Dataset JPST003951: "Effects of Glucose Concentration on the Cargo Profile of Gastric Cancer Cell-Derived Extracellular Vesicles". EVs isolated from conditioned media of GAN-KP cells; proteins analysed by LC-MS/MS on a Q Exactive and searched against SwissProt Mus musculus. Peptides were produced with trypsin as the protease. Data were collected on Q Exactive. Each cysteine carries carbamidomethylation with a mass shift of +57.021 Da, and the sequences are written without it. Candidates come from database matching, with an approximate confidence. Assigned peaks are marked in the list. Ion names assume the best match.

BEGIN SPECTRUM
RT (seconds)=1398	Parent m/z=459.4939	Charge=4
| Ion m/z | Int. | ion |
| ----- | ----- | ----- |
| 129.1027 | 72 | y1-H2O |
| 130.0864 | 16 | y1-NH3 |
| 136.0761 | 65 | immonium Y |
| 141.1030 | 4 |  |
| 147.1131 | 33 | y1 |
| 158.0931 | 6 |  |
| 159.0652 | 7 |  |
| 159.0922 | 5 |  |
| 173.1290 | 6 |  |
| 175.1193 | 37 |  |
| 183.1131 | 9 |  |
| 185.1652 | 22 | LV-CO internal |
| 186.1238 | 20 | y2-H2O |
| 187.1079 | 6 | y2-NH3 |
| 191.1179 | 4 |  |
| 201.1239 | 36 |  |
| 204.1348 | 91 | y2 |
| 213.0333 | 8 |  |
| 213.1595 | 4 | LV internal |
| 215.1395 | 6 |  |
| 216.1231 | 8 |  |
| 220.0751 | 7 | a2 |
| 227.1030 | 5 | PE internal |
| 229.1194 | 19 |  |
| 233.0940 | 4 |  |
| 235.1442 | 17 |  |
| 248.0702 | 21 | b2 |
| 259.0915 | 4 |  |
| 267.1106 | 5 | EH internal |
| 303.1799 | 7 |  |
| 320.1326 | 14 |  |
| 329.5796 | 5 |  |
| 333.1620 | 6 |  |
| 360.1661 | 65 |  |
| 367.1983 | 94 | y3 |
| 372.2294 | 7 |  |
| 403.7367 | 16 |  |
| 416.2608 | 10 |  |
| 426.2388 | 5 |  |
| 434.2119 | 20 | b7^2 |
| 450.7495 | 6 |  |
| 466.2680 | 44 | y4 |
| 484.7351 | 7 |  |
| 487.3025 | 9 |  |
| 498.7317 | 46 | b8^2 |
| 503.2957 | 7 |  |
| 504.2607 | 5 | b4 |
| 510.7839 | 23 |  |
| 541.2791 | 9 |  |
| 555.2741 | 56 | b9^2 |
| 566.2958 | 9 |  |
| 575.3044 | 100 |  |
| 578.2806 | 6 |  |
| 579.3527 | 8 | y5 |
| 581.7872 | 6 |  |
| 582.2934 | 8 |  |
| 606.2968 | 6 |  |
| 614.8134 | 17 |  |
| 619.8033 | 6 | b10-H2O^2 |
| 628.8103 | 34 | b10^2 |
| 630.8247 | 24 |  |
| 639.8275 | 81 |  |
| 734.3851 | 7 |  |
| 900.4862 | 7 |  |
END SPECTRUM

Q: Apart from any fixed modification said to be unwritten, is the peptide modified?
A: Nope.

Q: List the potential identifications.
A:
1. SCKKPEHELFLVYGK (confident, 99%)

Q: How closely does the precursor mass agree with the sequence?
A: The calculated m/z equals 459.4935; accordingly, the error equals +1.0 ppm.

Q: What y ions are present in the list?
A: y1, y2, y3, y4 and y5.